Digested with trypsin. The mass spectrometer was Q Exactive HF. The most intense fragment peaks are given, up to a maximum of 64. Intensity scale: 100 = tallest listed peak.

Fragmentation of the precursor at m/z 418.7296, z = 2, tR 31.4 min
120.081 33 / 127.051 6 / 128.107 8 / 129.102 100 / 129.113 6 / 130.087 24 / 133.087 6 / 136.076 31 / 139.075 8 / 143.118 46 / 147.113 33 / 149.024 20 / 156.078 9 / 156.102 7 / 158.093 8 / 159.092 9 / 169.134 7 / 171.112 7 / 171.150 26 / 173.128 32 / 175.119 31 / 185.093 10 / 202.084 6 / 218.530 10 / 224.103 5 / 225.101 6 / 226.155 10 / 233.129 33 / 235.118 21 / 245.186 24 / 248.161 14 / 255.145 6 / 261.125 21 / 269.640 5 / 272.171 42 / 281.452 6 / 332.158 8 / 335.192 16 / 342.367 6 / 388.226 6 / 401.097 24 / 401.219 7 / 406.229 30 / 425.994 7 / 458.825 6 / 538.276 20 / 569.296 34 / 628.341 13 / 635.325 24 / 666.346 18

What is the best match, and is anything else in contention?
GLPYASTK, high

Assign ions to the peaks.
| m/z | ion |
|---|---|
| 147.113 | y(1) |
| 248.161 | y(2) |
| 335.192 | y(3) |
| 406.229 | y(4) |
| 569.296 | y(5) |
| 666.346 | y(6) |
| 171.112 | b(2) |
| 129.102 | y(1)-H2O |
| 130.087 | y(1)-NH3 |
| 388.226 | y(4)-H2O |
| 143.118 | a(2) |
| 332.158 | internal-PYA |
| 136.076 | imm Y |

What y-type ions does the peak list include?
y1, y2, y3, y4, y5 and y6.